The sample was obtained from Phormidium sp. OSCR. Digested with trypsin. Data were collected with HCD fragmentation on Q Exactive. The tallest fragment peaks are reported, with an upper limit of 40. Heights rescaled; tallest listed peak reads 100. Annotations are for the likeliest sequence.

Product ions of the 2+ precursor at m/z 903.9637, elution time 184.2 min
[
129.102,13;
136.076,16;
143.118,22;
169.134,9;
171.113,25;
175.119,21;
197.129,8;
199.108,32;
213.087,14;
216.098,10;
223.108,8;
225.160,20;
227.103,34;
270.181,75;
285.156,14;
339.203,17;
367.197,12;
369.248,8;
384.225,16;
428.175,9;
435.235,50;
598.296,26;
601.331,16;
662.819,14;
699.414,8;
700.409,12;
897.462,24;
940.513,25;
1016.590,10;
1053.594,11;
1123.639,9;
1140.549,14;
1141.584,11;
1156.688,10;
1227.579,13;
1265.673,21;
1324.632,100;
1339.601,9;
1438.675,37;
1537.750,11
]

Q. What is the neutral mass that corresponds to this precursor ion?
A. In daltons, 1805.913, from (m/z − 1.00728) × 2.

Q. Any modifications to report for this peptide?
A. No, there is none to report.

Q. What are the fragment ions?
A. 175.119 y1, 435.235 y3, 598.296 y4, 897.462 y6, 1140.549 y9, 1227.579 y10, 1324.632 y11, 662.819 y11^2, 1438.675 y12, 1537.750 y13, 171.113 b2, 270.181 b3, 369.248 b4, 143.118 a2, 216.098 internal SGA, 428.175 internal PSGAD, 136.076 imm Y

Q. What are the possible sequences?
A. GLVVNPSGADWLYPYR
Posterior probability: 99%

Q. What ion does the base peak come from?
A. What appears at m/z 1324.632 is y11, namely the last 11 residues (PSGADWLYPYR), charge 1+.

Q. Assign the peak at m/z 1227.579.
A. m/z 1227.579 is due to y10, that is, the last 10 residues (SGADWLYPYR), charge 1+.